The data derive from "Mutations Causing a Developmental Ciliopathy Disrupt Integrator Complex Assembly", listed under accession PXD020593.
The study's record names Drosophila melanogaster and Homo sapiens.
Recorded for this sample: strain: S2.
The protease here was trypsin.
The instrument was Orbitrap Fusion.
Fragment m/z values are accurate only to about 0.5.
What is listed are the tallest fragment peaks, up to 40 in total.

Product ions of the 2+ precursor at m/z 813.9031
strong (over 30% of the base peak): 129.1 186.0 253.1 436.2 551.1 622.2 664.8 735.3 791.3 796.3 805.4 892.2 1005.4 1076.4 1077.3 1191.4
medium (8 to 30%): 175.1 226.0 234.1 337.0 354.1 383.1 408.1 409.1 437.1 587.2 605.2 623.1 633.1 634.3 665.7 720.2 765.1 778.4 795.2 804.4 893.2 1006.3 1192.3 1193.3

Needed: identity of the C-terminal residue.
R (arginine).

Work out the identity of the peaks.
175.1 [y(1) +R], 633.1 [y(5)], 720.2 [y(6) +S], 791.3 [y(7) +A], 892.2 [y(8) +T], 1005.4 [y(9) +I], 1076.4 [y(10) +A], 1191.4 [y(11) +D], 664.8 [y(12)++ +H], 778.4 [y(14)++ +NL], 186.0 [b(2) +AN], 436.2 [b(4) +LH], 551.1 [b(5) +D], 622.2 [b(6) +A], 735.3 [b(7) +I], 587.2 [y(11)-H2O++], 605.2 [b(6)-NH3], 408.1 [a(4)], 623.1 [b(6) isotope], 893.2 [y(8) isotope], 1006.3 [y(9) isotope], 1077.3 [y(10) isotope], 1192.3 [y(11) isotope]

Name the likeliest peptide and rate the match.
  ANLHDAITASAQVC[Carbamidomethyl]R (prob. 0.99)